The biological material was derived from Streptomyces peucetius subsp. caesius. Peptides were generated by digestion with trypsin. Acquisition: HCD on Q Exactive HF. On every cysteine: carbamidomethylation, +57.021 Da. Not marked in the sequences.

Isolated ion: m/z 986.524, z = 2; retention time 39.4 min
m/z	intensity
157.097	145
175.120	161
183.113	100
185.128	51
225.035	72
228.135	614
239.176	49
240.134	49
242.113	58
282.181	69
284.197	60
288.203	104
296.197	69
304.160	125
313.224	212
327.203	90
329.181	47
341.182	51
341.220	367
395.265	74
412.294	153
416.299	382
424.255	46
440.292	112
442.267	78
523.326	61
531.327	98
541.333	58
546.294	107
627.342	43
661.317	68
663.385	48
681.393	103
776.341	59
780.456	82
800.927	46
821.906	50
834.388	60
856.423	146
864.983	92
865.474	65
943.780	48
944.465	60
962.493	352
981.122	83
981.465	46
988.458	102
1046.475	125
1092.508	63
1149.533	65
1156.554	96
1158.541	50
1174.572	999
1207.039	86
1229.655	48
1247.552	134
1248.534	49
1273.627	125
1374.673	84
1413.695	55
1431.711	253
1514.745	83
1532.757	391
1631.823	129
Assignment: GVALVTGTVPDGTSADDLRK
Assignment confidence: almost certain
PTMs: none; Share of listed intensity explained: 63%; Backbone bonds with an ion: 11 of 19; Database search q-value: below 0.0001; Protein: Alanine--tRNA ligase (alaS, A0ABY6I5S0); Location: 779-798; Observed mass: 1971.033 Da
Peak annotations:
- 416.299: y3
- 531.327: y4
- 962.493: y9
- 1174.572: y11
- 1273.627: y12
- 1374.673: y13
- 1431.711: y14
- 1532.757: y15
- 1631.823: y16
- 157.097: b2
- 228.135: b3
- 341.220: b4
- 440.292: b5
- 541.333: b6
- 1156.554: y11-H2O
- 1413.695: y14-H2O
- 1514.745: y15-H2O
- 523.326: b6-H2O
- 681.393: b8-H2O
- 780.456: b9-H2O
- 313.224: a4
- 412.294: a5
- 185.128: int. AL
- 284.197: int. VAL